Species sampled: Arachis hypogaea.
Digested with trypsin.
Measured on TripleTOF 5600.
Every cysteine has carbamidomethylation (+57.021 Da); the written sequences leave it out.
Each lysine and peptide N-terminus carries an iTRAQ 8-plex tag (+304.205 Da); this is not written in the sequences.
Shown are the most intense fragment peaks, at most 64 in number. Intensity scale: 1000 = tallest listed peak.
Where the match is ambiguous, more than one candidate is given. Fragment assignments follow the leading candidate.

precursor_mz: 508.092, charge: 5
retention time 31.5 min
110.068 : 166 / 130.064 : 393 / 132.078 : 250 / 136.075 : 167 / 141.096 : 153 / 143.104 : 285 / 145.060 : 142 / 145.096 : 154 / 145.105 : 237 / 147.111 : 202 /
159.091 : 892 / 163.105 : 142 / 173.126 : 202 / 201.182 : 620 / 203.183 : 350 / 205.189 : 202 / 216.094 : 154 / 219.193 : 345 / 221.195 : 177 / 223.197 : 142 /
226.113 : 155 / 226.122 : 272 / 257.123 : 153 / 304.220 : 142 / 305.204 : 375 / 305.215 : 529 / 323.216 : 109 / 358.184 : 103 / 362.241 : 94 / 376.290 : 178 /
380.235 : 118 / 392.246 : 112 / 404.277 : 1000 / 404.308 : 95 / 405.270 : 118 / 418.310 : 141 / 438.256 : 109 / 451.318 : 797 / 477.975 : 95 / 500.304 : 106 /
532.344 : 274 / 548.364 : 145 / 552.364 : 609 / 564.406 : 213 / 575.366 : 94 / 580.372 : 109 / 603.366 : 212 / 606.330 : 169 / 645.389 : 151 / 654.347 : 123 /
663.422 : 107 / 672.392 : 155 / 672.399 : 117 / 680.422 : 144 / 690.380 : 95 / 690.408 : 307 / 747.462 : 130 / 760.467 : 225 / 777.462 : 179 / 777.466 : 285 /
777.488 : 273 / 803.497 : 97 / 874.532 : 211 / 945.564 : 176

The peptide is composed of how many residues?
The peptide is 19 residues long.

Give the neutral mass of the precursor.
2535.424 Da = 5 × (m/z − 1.00728).

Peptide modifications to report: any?
No.

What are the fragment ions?
ion	m/z
immonium W	159.091
int. AAN	257.123
whole tag	305.215
a1+	376.290
y4-H2O++	380.235
b1+	404.277
y1+	451.318
b2+	532.344
y2+	552.364
b3+	603.366
b4-H2O+	672.399
y3+	680.422
b4+	690.408
y4+	777.488
b5+	803.497
b6+	874.532
b7+	945.564

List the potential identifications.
{"VQASIAANTWVVSGAPQTK": "confident"}

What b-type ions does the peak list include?
b1, b2, b3, b4, b5, b6 and b7.